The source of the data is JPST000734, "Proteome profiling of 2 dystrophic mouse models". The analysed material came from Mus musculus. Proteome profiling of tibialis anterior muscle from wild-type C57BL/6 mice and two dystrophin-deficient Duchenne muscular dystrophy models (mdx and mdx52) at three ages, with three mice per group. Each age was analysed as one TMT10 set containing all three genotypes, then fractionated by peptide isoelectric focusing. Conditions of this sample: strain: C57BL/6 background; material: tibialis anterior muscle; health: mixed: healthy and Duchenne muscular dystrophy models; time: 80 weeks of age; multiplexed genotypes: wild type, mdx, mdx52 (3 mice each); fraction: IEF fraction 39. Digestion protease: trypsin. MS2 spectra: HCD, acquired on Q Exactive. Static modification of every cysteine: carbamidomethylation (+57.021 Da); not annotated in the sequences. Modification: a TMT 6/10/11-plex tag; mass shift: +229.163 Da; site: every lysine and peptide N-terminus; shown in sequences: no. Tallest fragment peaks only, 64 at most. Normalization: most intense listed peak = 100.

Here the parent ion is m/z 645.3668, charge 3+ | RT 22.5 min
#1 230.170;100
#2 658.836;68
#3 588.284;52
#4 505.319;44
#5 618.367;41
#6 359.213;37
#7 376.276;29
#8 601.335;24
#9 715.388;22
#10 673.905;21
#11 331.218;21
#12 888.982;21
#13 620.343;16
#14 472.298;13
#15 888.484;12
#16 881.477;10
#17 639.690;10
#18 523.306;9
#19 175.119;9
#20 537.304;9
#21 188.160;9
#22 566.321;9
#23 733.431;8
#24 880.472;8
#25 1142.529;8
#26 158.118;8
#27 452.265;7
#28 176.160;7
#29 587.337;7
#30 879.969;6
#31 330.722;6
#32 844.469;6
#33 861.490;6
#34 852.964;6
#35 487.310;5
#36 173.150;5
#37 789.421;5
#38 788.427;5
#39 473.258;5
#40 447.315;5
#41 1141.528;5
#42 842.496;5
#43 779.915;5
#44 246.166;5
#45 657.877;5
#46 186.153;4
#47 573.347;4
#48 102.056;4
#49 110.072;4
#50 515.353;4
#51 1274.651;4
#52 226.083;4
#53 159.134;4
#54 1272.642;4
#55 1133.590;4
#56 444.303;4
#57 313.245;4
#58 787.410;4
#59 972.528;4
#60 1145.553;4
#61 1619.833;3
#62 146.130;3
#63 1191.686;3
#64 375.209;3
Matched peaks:
- y1, 376.28
- y2, 505.32
- y3, 620.34
- y4, 733.43
- y5, 861.49
- y7²⁺, 673.91
- b1, 359.21
- b2, 473.26
- b3, 588.28
- b5²⁺, 537.30
- b6²⁺, 601.34
- b7²⁺, 657.88
- b8²⁺, 715.39
- b9²⁺, 779.92
- y2-H2O, 487.31
- y5-NH3, 844.47
- y6-NH3, 972.53
- a1, 331.22
- parent-NH3³⁺, 639.69
- internal NDK, 587.34
- imm E, 102.06
- cleaved tag, 230.17
Sequence: ENDKQQLDEK, probability 99%
Molecular formula: C74[13C]12H143N18[15N]3O28 | Monoisotopic mass: 1933.0725 Da | Precursor mass error: +3.1 ppm | Share of listed intensity explained: 55% | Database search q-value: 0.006 | Residues whose order the peaks leave open: K4-Q5